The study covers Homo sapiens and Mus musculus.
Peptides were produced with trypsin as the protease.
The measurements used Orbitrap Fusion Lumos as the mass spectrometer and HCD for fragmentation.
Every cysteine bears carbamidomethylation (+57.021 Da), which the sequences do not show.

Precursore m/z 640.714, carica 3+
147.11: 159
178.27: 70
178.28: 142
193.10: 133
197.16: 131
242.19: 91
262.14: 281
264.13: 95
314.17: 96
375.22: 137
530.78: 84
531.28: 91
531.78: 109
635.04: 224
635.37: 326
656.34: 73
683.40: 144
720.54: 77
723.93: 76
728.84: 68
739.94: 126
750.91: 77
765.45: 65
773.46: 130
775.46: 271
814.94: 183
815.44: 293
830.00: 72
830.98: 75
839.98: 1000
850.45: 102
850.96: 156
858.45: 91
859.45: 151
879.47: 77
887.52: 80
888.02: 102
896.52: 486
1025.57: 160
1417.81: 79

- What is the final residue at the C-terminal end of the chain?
  K, lysine.

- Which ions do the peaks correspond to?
  147.11 (y1); 262.14 (y2); 375.22 (y3); 1025.57 (y9); 683.40 (y12(2+)); 739.94 (y13(2+)); 775.46 (y14(2+)); 839.98 (y15(2+)); 896.52 (y16(2+)); 242.19 (b2); 723.93 (b13(2+)); 773.46 (b14(2+)); 830.00 (b15(2+)); 887.52 (b16(2+)); 830.98 (y15-H2O(2+)); 888.02 (y16-NH3(2+)); 765.45 (b7-NH3); 635.04 (precursor-NH3(3+)); 314.17 (int(IEA)); 635.37 (precursor-NH3(3+) isotope)

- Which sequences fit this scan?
  #1 KIEALLNLPRNPSVIDK (99%)

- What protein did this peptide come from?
  Complex I assembly factor TIMMDC1, mitochondrial (TIMMDC1, Q9NPL8, Homo sapiens), residues 265 to 281.

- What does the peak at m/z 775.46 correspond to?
  m/z 775.46 represents y14(2+), namely the last 14 residues (ALLNLPRNPSVIDK), charge 2+.

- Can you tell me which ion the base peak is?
  The signal at m/z 839.98 is annotated y15(2+): the last 15 residues (EALLNLPRNPSVIDK), charge 2+.

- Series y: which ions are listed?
  y1, y2, y3, y9, y12, y13, y14, y15 and y16.